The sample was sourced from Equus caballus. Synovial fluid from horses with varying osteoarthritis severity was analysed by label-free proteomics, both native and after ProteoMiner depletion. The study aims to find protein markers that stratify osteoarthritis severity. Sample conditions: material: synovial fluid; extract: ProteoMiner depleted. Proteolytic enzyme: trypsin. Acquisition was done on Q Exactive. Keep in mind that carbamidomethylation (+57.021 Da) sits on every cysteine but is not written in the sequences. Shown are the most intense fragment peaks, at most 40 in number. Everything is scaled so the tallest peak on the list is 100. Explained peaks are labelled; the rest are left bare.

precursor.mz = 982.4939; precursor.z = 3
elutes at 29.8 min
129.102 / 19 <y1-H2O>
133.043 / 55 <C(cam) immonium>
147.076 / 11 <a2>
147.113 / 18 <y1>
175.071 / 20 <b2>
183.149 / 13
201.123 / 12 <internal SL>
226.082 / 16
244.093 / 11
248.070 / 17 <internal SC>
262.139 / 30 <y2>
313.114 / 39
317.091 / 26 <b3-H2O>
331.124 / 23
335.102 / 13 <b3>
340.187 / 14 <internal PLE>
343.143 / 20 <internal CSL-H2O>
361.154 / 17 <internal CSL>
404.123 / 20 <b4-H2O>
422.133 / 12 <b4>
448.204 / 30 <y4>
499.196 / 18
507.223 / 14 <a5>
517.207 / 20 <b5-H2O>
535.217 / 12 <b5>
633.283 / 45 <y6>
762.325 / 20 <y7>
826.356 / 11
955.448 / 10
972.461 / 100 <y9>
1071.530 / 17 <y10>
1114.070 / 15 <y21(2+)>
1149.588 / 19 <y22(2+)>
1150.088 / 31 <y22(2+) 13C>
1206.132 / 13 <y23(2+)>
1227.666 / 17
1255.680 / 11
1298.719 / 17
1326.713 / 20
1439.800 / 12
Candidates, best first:
#1 SSCSLIAFNSDRPGVLGIVPLEGQGEDK, probability 90%
Mods: only the fixed ones
Formula: C126H205N35O44S
Mass error: -0.1 ppm
Residues whose order the peaks leave open: F8-I18, P20-L21, G23-Q24, G25-E26